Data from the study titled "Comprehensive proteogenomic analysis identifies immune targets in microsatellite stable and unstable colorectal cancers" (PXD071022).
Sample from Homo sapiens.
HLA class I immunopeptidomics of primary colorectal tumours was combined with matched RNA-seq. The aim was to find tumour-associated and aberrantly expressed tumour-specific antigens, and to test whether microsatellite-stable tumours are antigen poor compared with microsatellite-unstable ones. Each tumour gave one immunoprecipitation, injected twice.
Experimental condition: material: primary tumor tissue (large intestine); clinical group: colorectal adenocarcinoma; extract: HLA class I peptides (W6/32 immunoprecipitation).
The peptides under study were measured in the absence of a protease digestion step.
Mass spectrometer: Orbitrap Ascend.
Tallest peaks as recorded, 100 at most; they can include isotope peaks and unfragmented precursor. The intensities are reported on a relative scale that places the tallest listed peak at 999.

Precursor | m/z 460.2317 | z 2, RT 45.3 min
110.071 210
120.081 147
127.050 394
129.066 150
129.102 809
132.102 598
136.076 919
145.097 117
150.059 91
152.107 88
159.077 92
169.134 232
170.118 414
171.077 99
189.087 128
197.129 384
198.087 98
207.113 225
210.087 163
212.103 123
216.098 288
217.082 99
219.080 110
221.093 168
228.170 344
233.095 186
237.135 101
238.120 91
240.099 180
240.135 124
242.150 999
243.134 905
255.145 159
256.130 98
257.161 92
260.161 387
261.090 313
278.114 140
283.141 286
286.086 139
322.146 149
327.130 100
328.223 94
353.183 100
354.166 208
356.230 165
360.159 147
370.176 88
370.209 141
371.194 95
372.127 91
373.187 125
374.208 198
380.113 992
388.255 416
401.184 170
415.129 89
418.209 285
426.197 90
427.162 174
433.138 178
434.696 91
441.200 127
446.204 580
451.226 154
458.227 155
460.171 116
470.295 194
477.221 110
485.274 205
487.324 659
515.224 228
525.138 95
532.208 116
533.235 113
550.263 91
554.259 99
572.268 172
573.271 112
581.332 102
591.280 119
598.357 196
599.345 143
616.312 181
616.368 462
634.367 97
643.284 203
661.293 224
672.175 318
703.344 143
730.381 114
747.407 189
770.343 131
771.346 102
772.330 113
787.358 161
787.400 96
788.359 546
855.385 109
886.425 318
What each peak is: 132.102: y1, 260.161: y2, 388.255: y3, 487.324: y4, 616.368: y5, 747.407: y6, 374.208: y6++, 433.138: b4, 532.208: b5, 788.359: b7, 242.150: y2-H2O, 243.134: y2-NH3, 470.295: y4-NH3, 598.357: y5-H2O, 599.345: y5-NH3, 730.381: y6-NH3, 286.086: b3-H2O, 415.129: b4-H2O, 451.226: precursor-H2O++, 356.230: internal VKQ, 360.159: internal MEV, 485.274: internal EVKQ
Sequence: GDMEVKQL
Estimated probability: 0.99
Elemental formula: C38H66N10O14S | Precursor mass error: +0.8 ppm | Cleavages seen: 6 of 7 | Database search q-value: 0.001 | Precursor neutral mass: 918.449 Da